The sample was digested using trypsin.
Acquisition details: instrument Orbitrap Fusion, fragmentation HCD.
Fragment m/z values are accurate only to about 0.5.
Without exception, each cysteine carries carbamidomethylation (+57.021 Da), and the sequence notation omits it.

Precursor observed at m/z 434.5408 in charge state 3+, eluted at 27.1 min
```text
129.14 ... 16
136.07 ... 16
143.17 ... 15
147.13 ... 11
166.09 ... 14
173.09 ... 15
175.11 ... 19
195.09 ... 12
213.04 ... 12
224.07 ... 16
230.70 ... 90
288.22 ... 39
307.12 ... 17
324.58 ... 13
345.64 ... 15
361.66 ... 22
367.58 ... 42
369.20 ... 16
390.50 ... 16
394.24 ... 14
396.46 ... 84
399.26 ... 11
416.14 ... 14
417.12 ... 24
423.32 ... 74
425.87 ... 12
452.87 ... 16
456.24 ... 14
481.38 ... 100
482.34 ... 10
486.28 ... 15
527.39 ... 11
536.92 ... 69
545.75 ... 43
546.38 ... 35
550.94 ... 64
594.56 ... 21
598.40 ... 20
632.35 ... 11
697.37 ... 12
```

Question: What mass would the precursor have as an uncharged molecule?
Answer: It is 1300.601 Da, since (m/z − 1.00728) × 3 gives that value.

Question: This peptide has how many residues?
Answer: It contains 11 residues.

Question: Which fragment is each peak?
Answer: 175.11 y1, 166.09 y2^2, 288.22 y4^2, 345.64 y5^2, 396.46 y6^2, 452.87 y7^2, 481.38 y8^2, 545.75 y9^2, 594.56 y10^2, 307.12 b6^2, 486.28 b9^2, 195.09 b2-NH3, 230.70 y3^2 or y5^3

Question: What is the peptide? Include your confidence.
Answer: NPEGLTDDERR - 0.99

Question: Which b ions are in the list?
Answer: b6 and b9.

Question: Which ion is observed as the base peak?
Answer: The ion y8^2 accounts for m/z 481.38: the last 8 residues (GLTDDERR), charge 2+.

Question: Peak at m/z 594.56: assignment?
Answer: m/z 594.56: y10^2, the last 10 residues (PEGLTDDERR), charge 2+.

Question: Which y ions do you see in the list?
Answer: y1, y2, y4, y5, y6, y7, y8, y9 and y10.